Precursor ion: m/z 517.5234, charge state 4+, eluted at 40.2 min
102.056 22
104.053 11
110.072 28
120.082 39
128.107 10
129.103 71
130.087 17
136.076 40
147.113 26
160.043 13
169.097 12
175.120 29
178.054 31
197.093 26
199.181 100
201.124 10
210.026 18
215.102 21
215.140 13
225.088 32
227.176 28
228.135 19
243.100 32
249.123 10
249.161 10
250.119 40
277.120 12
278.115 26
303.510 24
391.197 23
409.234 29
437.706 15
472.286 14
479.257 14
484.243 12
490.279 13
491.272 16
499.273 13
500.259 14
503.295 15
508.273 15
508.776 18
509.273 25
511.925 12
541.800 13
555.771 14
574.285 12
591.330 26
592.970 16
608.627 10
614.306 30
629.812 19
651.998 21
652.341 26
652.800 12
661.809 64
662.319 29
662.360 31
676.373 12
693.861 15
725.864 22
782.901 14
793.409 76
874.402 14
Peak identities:
104.053 → imm. M
110.072 → imm. H
136.076 → imm. Y
175.120 → y1
199.181 → a2
227.176 → b2
391.197 → internal LNY
437.706 → y7^2+
484.243 → y12^3+
555.771 → y9^2+
614.306 → y15^3+
629.812 → y11-CH4SO^2+
651.998 → y16^3+
652.800 → y11-H2O^2+
661.809 → y11^2+
693.861 → y12-CH4SO^2+
725.864 → y12^2+
874.402 → y7
Best hit: LLNYIKPDHVHVM(+15.99)MQGR (50%) or LLNYIKPDHVHVMM(+15.99)QGR (40%)
Localization is not certain.
Source protein: Fe-S cluster assembly ATPase SufC (sufC, A0ABT6TFQ2); Neutral mass: 2066.064 Da

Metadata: The specimen is from Cohnella sp. The sample: strain: 56 VKM B-36720; genome: JAZDQE000000000; material: culture supernatant (secretome); extract: in-gel tryptic digest. Protease used: trypsin. Spectra were recorded on Q Exactive HF using HCD fragmentation.